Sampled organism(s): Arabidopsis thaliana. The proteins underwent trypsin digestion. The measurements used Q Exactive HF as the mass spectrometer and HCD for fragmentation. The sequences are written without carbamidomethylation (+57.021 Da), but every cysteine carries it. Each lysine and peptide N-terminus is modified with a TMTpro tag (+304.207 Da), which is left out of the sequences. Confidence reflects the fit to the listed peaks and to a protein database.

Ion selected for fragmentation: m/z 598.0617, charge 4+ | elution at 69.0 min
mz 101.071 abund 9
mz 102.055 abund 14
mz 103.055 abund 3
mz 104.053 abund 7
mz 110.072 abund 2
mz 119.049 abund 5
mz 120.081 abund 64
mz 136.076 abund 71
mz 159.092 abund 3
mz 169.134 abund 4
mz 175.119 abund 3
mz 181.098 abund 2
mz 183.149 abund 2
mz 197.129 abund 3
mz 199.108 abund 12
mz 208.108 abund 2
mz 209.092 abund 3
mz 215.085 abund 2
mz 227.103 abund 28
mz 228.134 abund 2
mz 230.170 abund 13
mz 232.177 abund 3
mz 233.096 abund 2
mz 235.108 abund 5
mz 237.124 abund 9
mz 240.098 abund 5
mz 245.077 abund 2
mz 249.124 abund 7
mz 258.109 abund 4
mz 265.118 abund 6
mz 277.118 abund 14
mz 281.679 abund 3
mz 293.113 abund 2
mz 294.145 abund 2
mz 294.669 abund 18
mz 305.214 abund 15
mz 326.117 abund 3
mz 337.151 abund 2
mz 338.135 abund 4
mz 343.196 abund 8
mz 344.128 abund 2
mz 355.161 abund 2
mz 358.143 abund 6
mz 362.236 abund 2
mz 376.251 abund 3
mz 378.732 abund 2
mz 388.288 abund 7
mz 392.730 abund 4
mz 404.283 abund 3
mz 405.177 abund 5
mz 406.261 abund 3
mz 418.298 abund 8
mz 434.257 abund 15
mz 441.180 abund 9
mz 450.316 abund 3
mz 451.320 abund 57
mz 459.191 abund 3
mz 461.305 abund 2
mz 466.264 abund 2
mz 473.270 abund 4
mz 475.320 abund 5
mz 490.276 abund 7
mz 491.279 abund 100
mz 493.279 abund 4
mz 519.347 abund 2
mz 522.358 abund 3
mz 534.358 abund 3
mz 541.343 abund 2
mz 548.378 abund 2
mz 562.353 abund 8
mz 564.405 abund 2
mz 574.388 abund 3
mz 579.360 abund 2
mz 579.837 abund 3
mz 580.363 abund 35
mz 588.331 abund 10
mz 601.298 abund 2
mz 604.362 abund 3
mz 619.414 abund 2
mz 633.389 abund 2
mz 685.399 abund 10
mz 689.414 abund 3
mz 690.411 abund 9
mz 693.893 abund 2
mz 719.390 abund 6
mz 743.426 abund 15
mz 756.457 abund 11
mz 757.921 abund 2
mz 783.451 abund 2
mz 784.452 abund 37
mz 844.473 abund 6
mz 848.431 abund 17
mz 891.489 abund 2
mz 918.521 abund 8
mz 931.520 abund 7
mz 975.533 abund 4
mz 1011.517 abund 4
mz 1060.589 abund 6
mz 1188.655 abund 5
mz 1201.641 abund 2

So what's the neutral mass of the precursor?
2388.218 Da, found by subtracting 1.00728 from the m/z and multiplying the difference by 4.

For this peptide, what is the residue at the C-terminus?
Lysine (K).

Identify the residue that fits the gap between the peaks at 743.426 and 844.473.
For a gap of 101.047, the match is threonine (T), with residue mass 101.048.

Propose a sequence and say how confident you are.
EGPPVFEQPEMTYEK (0.99)

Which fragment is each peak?
imm Q at 101.071 | imm E at 102.055 | imm M at 104.053 | imm F at 120.081 | imm Y at 136.076 | int. PV-CO at 169.134 | int. PV at 197.129 | int. PE-CO at 199.108 | int. PE-H2O at 209.092 | int. MT-H2O at 215.085 | int. PE at 227.103 | int. MT at 233.096 | int. TY-CO at 237.124 | int. EQ-H2O at 240.098 | int. FE-CO at 249.124 | int. EQ at 258.109 | int. TY at 265.118 | int. FE at 277.118 | y_2-H2O 2+ at 281.679 | int. YE at 293.113 | whole tag at 305.214 | int. EQP-H2O at 337.151 | int. EQP at 355.161 | int. PEM at 358.143 | int. FEQ at 405.177 | a_1 at 406.261 | b_1 at 434.257 | y_1 at 451.320 | int. PEMT at 459.191 | b_2-H2O at 473.270 | b_2 at 491.279 | y_2-H2O at 562.353 | y_2 at 580.363 | b_3 at 588.331 | int. PVFEQ at 601.298 | y_3 at 743.426 | a_5 at 756.457 | b_5 at 784.452 | y_4 at 844.473 | b_6 at 931.520

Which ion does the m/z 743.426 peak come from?
The signal at m/z 743.426 is annotated y_3: the last 3 residues (YEK), charge 1+.

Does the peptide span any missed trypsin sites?
Zero.